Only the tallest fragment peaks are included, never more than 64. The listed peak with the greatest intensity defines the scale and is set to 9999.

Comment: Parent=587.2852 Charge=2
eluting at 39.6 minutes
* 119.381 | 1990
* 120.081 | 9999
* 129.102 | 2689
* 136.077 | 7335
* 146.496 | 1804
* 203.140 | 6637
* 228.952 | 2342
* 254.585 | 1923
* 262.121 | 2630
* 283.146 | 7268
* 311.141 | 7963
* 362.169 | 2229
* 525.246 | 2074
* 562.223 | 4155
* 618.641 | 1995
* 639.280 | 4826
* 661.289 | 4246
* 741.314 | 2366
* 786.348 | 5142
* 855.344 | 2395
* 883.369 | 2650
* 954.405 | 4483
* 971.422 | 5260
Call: YFVDNFNAIA (0.80)
Neutral mass: 1172.556 Da
Marked peaks: 203.14 [y2], 311.14 [b2], 639.28 [b5], 786.35 [b6], 971.42 [b8], 883.37 [b7-NH3], 954.41 [b8-NH3], 283.15 [a2], 262.12 [internal-NF], 120.08 [imm. F], 136.08 [imm. Y]

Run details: Sample species: Desulfofundulus sp. TPOSR. The sample: strain: TPOSR (DSM 110707); genome: GCF_011393055.1; material: cells; treatment: lactate (20 mM) as electron donor; time: mid-exponential phase. The peptides result from digestion with trypsin. The instrument was Orbitrap Exploris 480, and the fragmentation method was HCD.